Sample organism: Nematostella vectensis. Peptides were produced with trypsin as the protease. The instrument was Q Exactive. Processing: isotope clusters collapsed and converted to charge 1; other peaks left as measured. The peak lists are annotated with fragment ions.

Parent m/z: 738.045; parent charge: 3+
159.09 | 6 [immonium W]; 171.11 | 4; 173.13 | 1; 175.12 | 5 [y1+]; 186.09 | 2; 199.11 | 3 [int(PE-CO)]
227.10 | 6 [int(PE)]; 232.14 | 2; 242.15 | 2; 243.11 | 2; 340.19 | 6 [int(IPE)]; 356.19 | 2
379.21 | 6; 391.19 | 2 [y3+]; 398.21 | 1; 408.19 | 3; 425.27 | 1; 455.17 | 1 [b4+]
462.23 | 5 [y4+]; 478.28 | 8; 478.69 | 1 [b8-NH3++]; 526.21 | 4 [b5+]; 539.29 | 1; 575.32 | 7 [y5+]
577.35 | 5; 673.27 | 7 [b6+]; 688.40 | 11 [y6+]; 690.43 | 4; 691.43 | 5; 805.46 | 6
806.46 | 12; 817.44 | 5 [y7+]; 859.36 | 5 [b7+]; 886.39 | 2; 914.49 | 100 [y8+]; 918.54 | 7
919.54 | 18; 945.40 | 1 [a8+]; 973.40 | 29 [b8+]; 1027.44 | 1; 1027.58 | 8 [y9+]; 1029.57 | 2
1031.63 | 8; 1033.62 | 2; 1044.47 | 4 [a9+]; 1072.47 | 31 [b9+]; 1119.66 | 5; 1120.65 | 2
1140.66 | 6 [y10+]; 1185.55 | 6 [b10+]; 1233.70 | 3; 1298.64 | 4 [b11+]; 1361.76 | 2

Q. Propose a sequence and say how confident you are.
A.
* ADHMAFWNVLIPELIASER (99%)

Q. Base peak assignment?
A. m/z 914.49 is assigned as y8+, that is, the last 8 residues (PELIASER), charge 1+.